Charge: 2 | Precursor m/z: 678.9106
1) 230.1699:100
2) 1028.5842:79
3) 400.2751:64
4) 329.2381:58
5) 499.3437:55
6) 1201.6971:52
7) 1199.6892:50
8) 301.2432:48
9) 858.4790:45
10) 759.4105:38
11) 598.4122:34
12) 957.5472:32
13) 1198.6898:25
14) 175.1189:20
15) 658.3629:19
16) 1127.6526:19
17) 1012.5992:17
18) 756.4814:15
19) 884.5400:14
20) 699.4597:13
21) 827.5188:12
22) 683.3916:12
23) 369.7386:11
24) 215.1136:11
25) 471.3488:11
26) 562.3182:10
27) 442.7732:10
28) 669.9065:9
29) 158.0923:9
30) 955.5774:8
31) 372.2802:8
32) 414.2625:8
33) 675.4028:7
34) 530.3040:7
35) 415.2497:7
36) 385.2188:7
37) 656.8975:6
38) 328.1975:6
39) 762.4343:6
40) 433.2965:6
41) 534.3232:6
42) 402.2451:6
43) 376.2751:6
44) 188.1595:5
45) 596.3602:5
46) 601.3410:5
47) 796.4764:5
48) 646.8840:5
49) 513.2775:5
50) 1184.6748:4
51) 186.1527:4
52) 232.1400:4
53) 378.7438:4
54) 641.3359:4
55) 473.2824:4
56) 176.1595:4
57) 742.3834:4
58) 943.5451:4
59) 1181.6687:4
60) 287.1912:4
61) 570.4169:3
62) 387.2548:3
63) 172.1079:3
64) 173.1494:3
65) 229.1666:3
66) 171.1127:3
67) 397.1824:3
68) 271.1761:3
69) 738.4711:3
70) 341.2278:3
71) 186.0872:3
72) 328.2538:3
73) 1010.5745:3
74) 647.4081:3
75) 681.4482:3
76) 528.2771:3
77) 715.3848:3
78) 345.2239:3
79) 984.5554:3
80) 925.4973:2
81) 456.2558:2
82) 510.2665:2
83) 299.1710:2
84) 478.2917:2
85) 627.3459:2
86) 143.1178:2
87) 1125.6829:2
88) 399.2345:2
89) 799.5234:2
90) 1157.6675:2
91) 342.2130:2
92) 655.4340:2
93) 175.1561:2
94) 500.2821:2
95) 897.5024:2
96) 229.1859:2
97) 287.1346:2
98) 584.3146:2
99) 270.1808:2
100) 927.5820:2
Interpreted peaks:
y1 +R: 175.1189
y2 +G: 232.1400
y3 +L: 345.2239
y4 +G: 402.2451
y5 +A: 473.2824
y6 +G: 530.3040
y7 +A: 601.3410
y8 +G: 658.3629
y9 +T: 759.4105
y10 +V: 858.4790
y11 +V: 957.5472
y12 +A: 1028.5842
b1 +[TMT6plex]-V: 329.2381
b2 +A: 400.2751
b3 +V: 499.3437
b4 +V: 598.4122
b5 +T: 699.4597
b6 +G: 756.4814
b7 +A: 827.5188
b8 +G: 884.5400
b9 +A: 955.5774
b10 +G: 1012.5992
b11 +L: 1125.6829
y1-NH3: 158.0923
y2-NH3: 215.1136
y3-NH3: 328.1975
y4-NH3: 385.2188
y5-NH3: 456.2558
y6-NH3: 513.2775
y7-NH3: 584.3146
y8-NH3: 641.3359
y9-NH3: 742.3834
y12-H2O: 1010.5745
b5-H2O: 681.4482
b6-H2O: 738.4711
a1: 301.2432
a2: 372.2802
a3: 471.3488
a4: 570.4169
a7: 799.5234
a9: 927.5820
precursor-H2O 2+: 669.9065
internal AV-CO: 143.1178
internal AV: 171.1127
internal GAG: 186.0872
internal AVV: 270.1808
internal TGAG: 287.1346
internal GAGL: 299.1710
tag ion: 230.1699
First choice: [TMT6plex]-VAVVTGAGAGLGR (confident)
Elemental formula: C56[13C]4H106N17[15N]O17 | Backbone bonds with an ion: 12 of 12 | Species: Drosophila melanogaster | Neutral mass: 1355.807 Da | Residues whose order the peaks leave open: none
Looks chimeric with: [TMT6plex]-GQFISYGK[TMT6plex]/2 at m/z 679.39, with y1 376.2751, b2 415.2497, y2 433.2965, b3 562.3182, y3 596.3602, b4 675.4028, y4 683.3916, b5 762.4343, y5 796.4764, b6 925.4973, y6 943.5451

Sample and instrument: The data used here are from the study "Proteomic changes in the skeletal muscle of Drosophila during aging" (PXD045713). The sample under study is from Drosophila melanogaster. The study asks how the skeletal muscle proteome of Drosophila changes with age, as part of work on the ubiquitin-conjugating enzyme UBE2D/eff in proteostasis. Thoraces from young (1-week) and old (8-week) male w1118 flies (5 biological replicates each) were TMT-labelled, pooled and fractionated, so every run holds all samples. The protease used was trypsin. Recorded with HCD fragmentation (instrument: Orbitrap Fusion).